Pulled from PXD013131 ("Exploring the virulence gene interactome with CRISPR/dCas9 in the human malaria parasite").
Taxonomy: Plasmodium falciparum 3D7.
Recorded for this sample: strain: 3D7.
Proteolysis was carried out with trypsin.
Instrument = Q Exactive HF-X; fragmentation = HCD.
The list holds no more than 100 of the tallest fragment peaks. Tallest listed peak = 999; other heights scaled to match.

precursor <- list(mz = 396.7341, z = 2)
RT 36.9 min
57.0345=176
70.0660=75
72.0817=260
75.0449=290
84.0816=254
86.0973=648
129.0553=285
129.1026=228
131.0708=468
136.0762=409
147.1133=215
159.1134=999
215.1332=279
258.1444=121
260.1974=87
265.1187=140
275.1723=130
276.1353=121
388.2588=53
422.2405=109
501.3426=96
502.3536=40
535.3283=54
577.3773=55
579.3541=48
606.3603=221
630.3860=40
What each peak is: 147.1133 (y1 +K); 275.1723 (y2 +Q); 422.2405 (y3 +F); 535.3283 (y4 +L); 606.3603 (y5 +A); 258.1444 (b3 +SVA); 129.1026 (y1-H2O); 159.1134 (a2); 276.1353 (internal-FQ); 72.0817 (immonium V); 84.0816 (immonium K-NH3); 86.0973 (immonium L/I)
Leading candidate: SVALFQK (prob. 99%)
Mods: none | Elemental formula: C37H61N9O10 | Error: -0.6 ppm | Matched intensity: 57% | Species: Plasmodium falciparum | Observed mass: 791.454 Da